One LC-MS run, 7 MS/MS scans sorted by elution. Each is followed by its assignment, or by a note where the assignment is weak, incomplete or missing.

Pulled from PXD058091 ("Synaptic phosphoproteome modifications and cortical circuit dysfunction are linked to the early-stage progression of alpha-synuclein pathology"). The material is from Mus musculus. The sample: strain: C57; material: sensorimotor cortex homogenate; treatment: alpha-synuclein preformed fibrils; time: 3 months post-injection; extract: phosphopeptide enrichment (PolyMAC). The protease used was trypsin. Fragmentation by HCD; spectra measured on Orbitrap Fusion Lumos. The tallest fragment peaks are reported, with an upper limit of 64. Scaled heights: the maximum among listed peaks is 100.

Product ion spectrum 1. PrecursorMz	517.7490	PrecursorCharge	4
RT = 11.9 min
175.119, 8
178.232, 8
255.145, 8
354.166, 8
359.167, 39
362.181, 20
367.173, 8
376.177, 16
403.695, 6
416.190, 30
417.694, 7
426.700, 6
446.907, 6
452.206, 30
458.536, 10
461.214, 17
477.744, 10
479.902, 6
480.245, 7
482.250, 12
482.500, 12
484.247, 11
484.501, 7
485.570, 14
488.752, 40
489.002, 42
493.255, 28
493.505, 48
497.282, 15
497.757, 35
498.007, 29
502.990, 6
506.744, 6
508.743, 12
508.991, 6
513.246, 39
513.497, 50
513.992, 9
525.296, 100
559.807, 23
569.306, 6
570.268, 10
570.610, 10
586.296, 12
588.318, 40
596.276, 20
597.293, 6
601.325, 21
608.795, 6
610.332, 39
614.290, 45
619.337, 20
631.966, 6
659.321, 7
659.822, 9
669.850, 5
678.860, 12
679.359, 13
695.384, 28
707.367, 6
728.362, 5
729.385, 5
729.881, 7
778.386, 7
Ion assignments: 175.12 (y1 +R), 497.28 (y4 +PQP), 695.38 (y6 +PT), 525.30 (y9++ +PTR), 608.80 (y10++ +S[Phospho]), 659.32 (y11++ +T), 485.57 (y12+++ +H), 570.61 (y15+++ +GPT), 359.17 (b3 +RSN[Deamidated]), 416.19 (b4 +G), 513.25 (b5 +P), 614.29 (b6 +T), 376.18 (b7++ +H), 426.70 (b8++ +T), 458.54 (b12+++), 631.97 (b17+++), 255.15 (y2-NH3), 559.81 (y10-H3PO4++), 610.33 (y11-H3PO4++), 678.86 (y12-H3PO4++), 729.39 (y13-H3PO4++), 596.28 (b6-H2O), 367.17 (b7-H2O++), 417.69 (b8-H2O++), 461.21 (b9-H3PO4++), 586.30 (a6), 493.26 (precursor-H3PO4++++), 513.50 (precursor-NH3++++), 493.51 (precursor-H3PO4++++ isotope), 659.82 (y11++ isotope), 679.36 (y12-H3PO4++ isotope), 729.88 (y13-H3PO4++ isotope)
Rank 1: RSN[Deamidated]GPTHTS[Phospho]PTRPTPQPR
Estimated confidence: highly likely, 90%
Matched intensity: 60%

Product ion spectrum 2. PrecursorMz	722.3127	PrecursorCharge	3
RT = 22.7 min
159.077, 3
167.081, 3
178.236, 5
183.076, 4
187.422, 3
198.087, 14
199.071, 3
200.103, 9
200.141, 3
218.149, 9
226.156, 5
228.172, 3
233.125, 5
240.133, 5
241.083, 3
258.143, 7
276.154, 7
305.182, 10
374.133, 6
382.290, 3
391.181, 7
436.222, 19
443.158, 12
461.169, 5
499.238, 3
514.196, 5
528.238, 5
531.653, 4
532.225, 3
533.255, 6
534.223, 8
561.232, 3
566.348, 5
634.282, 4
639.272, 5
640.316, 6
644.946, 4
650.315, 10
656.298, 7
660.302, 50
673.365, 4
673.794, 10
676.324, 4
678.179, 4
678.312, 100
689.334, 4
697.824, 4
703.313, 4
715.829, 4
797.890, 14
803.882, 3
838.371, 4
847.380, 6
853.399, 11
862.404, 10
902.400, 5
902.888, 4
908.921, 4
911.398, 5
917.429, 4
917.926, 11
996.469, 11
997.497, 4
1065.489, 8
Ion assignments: none
Rank 1: no peptide assigned

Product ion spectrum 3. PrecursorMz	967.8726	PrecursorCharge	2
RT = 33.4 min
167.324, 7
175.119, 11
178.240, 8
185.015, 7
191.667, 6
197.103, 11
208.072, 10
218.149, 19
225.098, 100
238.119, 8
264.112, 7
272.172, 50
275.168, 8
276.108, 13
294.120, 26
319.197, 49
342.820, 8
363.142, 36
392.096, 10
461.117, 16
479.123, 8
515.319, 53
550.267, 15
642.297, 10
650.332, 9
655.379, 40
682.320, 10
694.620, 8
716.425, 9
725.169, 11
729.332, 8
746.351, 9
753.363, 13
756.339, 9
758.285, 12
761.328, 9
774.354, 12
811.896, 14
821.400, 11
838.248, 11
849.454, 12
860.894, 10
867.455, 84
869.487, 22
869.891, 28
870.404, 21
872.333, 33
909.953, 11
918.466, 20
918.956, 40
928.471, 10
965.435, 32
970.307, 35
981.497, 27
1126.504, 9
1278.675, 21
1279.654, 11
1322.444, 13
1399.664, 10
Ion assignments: 218.15 (y2 +AK), 319.20 (y3 +T), 515.32 (y5 +PV), 682.32 (y6 +S[Phospho]), 753.36 (y7 +A), 965.44 (y9 +PD), 225.10 (b2 +SH), 392.10 (b3 +S[Phospho]), 970.31 (b8), 655.38 (y7-H3PO4), 867.46 (y9-H3PO4), 981.50 (y10-H3PO4), 1278.68 (y13-H3PO4), 294.12 (b3-H3PO4), 461.12 (b4-H3PO4), 725.17 (b6-H2O), 758.29 (b7-H3PO4), 838.25 (b7-H2O), 872.33 (b8-H3PO4), 1322.44 (b12-H3PO4), 197.10 (a2)
Rank 1: SHS[Phospho]S[Phospho]PSLNPDAS[Phospho]PVTAK
Estimated confidence: almost certain, 98%
Matched intensity: 55%

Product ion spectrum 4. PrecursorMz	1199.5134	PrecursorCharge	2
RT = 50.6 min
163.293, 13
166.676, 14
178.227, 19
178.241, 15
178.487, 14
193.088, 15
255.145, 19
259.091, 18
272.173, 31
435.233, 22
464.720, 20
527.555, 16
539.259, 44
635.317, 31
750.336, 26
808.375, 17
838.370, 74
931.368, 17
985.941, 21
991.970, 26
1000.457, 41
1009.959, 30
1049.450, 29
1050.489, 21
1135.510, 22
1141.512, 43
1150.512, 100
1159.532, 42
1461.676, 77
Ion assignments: 272.17 (y2 +PR), 435.23 (y3 +Y), 635.32 (y5 +AE), 750.34 (y6 +D), 1461.68 (y13), 1049.45 (y18++), 255.15 (y2-NH3), 1000.46 (y18-H3PO4++), 838.37 (b8-H3PO4)
Rank 1: SPDPERSS[Phospho]PPMLSADDAEYPR picked at isotope +1
Estimated confidence: highly likely, 85%
Other contenders: none of these - less likely, 15%
Matched intensity: 40%

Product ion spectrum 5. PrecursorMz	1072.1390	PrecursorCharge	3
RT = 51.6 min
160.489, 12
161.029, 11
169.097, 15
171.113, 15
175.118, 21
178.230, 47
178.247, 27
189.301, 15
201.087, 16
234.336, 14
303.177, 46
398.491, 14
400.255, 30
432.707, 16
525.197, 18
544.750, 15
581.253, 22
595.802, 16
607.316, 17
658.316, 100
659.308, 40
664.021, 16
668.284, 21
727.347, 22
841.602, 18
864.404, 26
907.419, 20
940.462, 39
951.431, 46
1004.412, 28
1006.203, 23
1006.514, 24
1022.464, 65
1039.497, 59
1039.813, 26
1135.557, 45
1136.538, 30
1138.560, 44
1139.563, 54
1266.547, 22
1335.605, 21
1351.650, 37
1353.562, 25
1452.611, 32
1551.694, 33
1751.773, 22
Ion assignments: 175.12 (y1 +R), 303.18 (y2 +Q), 658.32 (y5 +PEE), 525.20 (y8++ +SHS[Phospho]), 1022.46 (b9), 1266.55 (b11 +ED), 1353.56 (b12 +S), 1452.61 (b13 +V), 1551.69 (b14 +V), 1751.77 (b16 +AE), 727.35 (y6-H3PO4), 864.40 (y7-H3PO4), 432.71 (y7-H3PO4++), 951.43 (y8-H3PO4), 1135.56 (y10-H3PO4), 668.28 (b12-H2O++), 171.11 (internal VA), 201.09 (internal AE)
Rank 1: EDSTTFANREDSVVAETQLASHS[Phospho]PEEQR picked at isotope +1
Estimated confidence: highly likely, 90%
Matched intensity: 45%

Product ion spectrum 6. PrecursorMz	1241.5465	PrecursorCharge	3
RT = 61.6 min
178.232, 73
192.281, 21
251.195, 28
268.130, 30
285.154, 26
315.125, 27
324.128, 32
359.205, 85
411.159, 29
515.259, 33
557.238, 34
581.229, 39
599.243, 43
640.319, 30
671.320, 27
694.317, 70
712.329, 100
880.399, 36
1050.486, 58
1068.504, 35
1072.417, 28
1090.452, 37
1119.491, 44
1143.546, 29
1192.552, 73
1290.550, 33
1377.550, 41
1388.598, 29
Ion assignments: 359.21 (y3 +PSR), 324.13 (b3 +GEH), 411.16 (b4 +S), 599.24 (b6 +ST), 712.33 (b7 +L), 880.40 (b9 +PA), 1068.50 (b11 +ST), 515.26 (y5-H3PO4), 1290.55 (y12-H3PO4), 1377.55 (y13-H3PO4), 581.23 (b6-H2O), 694.32 (b7-H2O), 1050.49 (b11-H2O)
Rank 1: GEHSSTLPASTPSYTSGTSPTSLSSLEEDSDSS[Phospho]PSR picked at isotope +1
Estimated confidence: more likely than not, 70%
Other contenders: GEHSSTLPASTPSYTSGTSPTSLSSLEEDSDS[Phospho]SPSR picked at isotope +1 - less likely, 15%; none of these - less likely, 15%
Positional isomers that this scan does not fully resolve.

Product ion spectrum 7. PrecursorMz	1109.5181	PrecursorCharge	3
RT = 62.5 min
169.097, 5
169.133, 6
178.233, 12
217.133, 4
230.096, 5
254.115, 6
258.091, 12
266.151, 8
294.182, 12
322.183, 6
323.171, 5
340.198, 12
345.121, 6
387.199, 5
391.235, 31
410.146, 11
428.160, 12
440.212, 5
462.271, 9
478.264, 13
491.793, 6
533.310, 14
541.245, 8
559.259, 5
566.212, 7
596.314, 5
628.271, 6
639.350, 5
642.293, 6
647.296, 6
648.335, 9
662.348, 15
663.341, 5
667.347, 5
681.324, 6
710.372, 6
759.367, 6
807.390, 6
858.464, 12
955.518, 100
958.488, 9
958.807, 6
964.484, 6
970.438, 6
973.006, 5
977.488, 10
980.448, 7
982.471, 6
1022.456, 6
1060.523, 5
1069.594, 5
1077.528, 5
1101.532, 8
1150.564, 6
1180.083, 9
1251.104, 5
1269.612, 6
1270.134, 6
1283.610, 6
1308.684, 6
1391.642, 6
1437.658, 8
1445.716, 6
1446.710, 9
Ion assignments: 662.35 (y7), 858.46 (y9 +PV), 955.52 (y10 +P), 478.26 (y10++), 759.37 (b7), 628.27 (b6-H2O), 266.15 (internal PPA), 294.18 (internal PPV), 345.12 (internal SPC[Carbamidomethyl])
Rank 1: ISPC[Carbamidomethyl]STLTSSTASPPASS[Phospho]PC[Carbamidomethyl]STLPPVSTNAAAK picked at isotope +1
Estimated confidence: less likely, 15%
Other contenders: ISPC[Carbamidomethyl]STLTSSTAS[Phospho]PPASSPC[Carbamidomethyl]STLPPVSTNAAAK picked at isotope +1 - less likely, 10%; ISPC[Carbamidomethyl]STLTSSTASPPASSPC[Carbamidomethyl]S[Phospho]TLPPVSTNAAAK picked at isotope +1 - less likely, 10%; none of these - more likely than not, 65%
Positional isomers that this scan does not fully resolve.